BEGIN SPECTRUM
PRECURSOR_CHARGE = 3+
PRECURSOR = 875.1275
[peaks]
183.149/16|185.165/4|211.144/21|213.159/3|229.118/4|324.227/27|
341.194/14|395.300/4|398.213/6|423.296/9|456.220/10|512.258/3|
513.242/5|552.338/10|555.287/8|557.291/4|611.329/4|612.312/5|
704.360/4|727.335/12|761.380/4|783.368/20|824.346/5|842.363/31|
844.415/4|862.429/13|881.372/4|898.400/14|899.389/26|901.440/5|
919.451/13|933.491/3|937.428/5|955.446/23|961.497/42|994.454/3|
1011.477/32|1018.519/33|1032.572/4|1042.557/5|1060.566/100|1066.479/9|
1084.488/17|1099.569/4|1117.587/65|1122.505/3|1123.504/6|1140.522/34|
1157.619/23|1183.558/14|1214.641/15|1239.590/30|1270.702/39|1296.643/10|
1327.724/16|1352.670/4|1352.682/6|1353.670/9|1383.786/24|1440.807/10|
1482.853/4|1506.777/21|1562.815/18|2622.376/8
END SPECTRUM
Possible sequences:
1. FMETVAQFERILNDSGLIRLNR with an M+1 precursor - weak, 50%
2. FMETVAQ[+0.9840]FERILNDSGLIRLNR - very weak, 10%
The extra dalton could be deamidation or an isotope peak.
Neutral mass: 2622.361 Da (M+1 peak)
Ions assigned for the first candidate: y10 = 1157.619, y11 = 1270.702, y12 = 1383.786

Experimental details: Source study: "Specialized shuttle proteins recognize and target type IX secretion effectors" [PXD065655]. Sampled organism(s): Flavobacterium johnsoniae. Recorded for this sample: strain: CJ1827 (streptomycin-resistant derivative of ATCC 17061); material: cell lysate; medium: Casitone Yeast Extract (CYE); extract: anti-GFP co-immunoprecipitation after DSSO cross-linking. Digestion of the proteins employed trypsin. For these measurements the instrument was Q Exactive Plus. Processing: isotope clusters collapsed and converted to charge 1; other peaks left as measured.